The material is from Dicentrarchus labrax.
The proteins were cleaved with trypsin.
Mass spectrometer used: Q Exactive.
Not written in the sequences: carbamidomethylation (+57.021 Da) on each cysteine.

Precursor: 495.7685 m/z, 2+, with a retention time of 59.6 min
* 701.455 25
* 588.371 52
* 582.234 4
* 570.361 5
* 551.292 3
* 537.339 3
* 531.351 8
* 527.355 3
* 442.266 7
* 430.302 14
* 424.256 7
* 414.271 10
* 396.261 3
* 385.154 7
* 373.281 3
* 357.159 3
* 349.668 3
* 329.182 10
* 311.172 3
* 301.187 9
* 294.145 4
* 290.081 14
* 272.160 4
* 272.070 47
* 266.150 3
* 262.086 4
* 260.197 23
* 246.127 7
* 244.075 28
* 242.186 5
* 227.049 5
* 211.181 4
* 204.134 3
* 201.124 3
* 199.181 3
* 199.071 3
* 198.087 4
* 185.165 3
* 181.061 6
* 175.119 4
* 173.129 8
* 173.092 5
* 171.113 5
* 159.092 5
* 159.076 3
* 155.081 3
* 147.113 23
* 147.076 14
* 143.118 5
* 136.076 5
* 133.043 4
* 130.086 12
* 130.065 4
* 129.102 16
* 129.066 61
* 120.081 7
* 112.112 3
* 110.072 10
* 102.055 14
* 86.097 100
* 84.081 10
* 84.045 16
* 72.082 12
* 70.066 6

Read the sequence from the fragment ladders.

The precursor is at m/z 495.7685, its charge is 2+, and its neutral mass is 989.522 Da.

For the y series, read from the C-terminus and start from water plus a proton (19.018):
y1 147.113: +128.095 = K
y2 260.197: +113.084 = L/I
y3 373.281: +113.084 = L/I
y4 430.302: +57.021 = G
y5 531.351: +101.049 = T
y6 588.371: +57.020 = G
y7 701.455: +113.084 = L/I
Delta mass, final y ion to intact peptide (MH+): 289.07 = perhaps C(+57.02) + E (order unknown)

Sequence with mass gaps: [gap 289.07]LGTGLLK. Leu and Ile weigh the same, so both are written L.

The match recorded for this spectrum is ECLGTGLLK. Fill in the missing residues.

Gap 289.07 -> EC(cam) (289.073)
Peptide mass: 989.522 Da (calculated).

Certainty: 0.99
Peak labels:
147.113  y1
260.197  y2
373.281  y3
430.302  y4
531.351  y5
588.371  y6
701.455  y7
290.081  b2
129.102  y1-18
130.086  y1-17
242.186  y2-18
570.361  y6-18
272.070  b2-18
385.154  b3-18
102.055  a1
262.086  a2
143.118  int. LG-28
159.076  int. GT
171.113  int. LG
272.160  int. LGT
329.182  int. LGTG
84.045  Imm-E-18
84.081  Imm-K-17
86.097  Imm-L/I
133.043  Imm-C(cam)